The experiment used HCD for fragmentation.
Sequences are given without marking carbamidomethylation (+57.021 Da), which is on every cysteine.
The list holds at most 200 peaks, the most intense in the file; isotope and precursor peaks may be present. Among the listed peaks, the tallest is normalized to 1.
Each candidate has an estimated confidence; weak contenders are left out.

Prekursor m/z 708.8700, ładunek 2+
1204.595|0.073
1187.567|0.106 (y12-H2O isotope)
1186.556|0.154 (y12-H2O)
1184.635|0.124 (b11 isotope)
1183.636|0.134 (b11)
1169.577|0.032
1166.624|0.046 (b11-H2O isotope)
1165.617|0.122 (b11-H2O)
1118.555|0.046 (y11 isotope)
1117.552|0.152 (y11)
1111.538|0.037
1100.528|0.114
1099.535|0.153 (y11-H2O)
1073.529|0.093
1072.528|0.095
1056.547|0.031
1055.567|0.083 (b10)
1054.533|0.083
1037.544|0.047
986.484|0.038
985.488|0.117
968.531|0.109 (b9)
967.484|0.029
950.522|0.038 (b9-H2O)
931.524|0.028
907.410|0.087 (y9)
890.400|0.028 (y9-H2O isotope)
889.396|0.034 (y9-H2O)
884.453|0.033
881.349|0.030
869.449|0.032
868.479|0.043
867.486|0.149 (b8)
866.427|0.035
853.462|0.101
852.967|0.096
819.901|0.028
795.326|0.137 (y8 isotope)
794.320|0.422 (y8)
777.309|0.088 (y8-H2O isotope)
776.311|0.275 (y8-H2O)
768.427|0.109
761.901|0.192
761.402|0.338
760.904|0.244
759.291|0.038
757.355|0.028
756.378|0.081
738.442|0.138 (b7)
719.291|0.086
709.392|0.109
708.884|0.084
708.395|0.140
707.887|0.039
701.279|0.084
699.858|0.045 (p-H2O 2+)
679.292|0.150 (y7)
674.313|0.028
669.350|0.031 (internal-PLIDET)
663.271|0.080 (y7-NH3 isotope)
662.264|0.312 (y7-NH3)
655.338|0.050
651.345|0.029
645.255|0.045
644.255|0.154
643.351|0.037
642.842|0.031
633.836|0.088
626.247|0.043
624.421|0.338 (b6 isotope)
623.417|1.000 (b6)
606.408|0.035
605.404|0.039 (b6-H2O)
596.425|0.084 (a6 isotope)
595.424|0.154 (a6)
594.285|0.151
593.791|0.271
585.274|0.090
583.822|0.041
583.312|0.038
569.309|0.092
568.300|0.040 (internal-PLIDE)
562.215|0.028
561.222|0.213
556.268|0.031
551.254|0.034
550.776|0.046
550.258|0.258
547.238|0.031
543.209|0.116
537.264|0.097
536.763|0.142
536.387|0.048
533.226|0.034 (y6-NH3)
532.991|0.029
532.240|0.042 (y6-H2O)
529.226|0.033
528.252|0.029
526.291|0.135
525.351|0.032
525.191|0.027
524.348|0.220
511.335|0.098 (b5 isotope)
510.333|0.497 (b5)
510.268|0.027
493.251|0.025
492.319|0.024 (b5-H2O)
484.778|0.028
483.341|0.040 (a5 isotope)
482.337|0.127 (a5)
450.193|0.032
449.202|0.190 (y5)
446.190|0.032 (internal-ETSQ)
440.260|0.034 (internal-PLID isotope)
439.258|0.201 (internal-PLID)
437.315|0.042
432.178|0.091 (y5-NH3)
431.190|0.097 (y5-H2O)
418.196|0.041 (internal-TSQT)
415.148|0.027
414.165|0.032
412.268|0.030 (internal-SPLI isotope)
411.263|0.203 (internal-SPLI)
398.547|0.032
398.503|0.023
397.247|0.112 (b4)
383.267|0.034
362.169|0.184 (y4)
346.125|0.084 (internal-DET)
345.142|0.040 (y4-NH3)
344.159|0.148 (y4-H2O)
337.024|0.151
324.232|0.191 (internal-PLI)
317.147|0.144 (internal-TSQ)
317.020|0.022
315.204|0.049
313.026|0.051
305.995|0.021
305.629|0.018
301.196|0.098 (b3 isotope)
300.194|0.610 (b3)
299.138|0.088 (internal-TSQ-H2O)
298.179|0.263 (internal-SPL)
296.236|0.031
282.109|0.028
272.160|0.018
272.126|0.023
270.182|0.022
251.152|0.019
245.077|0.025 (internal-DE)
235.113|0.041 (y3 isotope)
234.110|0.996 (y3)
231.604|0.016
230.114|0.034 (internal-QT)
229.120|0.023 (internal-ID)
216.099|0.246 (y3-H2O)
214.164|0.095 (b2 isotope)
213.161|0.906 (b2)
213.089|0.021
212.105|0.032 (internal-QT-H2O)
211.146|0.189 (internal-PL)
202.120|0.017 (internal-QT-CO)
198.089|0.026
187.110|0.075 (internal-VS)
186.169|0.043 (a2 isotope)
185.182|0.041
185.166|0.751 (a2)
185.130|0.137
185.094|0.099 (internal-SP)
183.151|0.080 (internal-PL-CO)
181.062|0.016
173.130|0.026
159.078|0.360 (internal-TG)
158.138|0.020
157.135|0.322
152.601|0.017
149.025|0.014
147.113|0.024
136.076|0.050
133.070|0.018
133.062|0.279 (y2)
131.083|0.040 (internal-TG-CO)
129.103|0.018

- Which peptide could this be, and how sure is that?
  IVSPLIDETSQTGG
Confidence in the match: confident, 99%
Runners-up: none found